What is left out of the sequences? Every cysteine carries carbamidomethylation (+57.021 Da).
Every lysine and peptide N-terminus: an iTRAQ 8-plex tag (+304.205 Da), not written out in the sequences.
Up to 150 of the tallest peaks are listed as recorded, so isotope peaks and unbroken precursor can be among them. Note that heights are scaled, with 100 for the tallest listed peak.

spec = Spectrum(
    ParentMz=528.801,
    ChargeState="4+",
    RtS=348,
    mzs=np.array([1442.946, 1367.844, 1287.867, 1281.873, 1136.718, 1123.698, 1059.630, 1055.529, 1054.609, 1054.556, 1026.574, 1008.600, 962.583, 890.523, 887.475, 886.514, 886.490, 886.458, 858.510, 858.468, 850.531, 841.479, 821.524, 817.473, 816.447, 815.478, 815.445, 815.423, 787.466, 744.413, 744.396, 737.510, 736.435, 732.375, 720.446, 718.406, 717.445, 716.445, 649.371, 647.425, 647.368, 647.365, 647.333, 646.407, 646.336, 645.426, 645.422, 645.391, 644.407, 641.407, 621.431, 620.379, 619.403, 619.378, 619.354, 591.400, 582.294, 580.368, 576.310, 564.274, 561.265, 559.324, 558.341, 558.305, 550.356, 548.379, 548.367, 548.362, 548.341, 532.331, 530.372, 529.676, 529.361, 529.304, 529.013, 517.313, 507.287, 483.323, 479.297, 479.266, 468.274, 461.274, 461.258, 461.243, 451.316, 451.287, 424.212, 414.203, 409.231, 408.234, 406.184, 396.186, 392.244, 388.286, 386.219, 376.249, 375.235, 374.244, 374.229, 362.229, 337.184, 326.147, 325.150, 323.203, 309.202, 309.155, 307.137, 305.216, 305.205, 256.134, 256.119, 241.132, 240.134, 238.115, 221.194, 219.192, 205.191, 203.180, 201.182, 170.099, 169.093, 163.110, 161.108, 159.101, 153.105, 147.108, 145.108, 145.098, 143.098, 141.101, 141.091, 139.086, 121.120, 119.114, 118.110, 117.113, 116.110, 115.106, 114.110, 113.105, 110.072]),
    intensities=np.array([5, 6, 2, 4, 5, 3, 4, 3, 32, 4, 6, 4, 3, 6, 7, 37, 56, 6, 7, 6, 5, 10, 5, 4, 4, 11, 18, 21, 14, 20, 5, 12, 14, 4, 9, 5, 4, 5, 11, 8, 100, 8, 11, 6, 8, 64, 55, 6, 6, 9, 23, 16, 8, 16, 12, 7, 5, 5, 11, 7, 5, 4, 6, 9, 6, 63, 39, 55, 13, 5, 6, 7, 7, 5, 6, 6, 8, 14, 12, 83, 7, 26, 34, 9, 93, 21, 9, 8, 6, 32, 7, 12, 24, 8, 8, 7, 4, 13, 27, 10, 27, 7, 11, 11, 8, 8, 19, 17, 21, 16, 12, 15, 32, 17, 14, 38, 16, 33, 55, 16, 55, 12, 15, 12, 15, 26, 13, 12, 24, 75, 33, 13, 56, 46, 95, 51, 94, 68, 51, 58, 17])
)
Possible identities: {"SSPAPAAPAPASSAPPK": "99%"}
Modifications: only the fixed ones
Formula: C80[13C]14H154N24[15N]2O28
Theoretical neutral mass: 2111.1836 Da
Explained intensity: 38%
Cleavages seen: 10 of 16
Fragment ions: 113.105: reporter ion, 114.110: reporter ion, 115.106: reporter ion, 116.110: reporter ion, 117.113: reporter ion, 118.110: reporter ion, 119.114: reporter ion, 121.120: reporter ion, 240.134: int APA, 337.184: int PAPA, 392.244: b1, 409.231: y15(4+), 451.316: y1, 461.258: b2-H2O, 548.367: y2, 645.422: y3, 647.368: b4, 649.371: y11(2+), 744.413: b5, 815.445: b6, 816.447: b6 isotope, 886.490: b7, 890.523: y6

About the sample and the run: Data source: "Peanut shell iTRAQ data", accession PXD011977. Taxon: Arachis hypogaea. Sample details: run type: fraction series; material: shell; extract: high-pH reversed-phase peptide fraction; itraq channels: mixed treatment conditions. The enzyme used for digestion was trypsin. The measurements were made on TripleTOF 5600.